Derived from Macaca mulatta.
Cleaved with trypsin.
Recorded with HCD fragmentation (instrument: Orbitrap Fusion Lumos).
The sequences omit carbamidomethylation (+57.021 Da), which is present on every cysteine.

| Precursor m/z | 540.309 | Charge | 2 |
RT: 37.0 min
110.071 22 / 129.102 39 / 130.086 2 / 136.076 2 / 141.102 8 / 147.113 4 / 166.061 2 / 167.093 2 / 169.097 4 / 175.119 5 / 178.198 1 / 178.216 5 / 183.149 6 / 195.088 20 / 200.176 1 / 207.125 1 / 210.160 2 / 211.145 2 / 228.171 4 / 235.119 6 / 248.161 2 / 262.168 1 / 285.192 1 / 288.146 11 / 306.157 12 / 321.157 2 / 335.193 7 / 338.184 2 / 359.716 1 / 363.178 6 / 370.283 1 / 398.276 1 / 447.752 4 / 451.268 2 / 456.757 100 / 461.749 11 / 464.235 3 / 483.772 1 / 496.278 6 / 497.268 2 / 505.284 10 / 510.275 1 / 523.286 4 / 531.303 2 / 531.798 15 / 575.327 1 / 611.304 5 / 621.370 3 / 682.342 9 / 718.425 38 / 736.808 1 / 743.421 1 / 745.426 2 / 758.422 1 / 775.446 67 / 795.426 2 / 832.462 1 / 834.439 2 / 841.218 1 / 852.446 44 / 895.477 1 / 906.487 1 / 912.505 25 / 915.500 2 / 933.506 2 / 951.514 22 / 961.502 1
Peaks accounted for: 147.11: y1 +K | 248.16: y2 +T | 335.19: y3 +S | 464.24: y4 +E | 611.30: y5 +F | 306.16: y5^2+ | 682.34: y6 +A | 795.43: y7 +L | 852.45: y8 +G | 951.51: y9 +V | 228.17: b2 +KV | 285.19: b3 +G | 398.28: b4 +L | 745.43: b7 +AFE | 832.46: b8 +S | 933.51: b9 +T | 129.10: y1-H2O | 130.09: y1-NH3 | 834.44: y8-H2O | 210.16: b2-H2O | 211.15: b2-NH3 | 915.50: b9-H2O | 200.18: a2 | 370.28: a4 | 531.30: precursor-H2O^2+ | 531.80: precursor-NH3^2+
Sequences that fit: {"KVGLAFESTK": "99%"}
Theoretical neutral mass: 1078.6023 Da | Matched intensity: 33% | Bonds covered: 9 of 9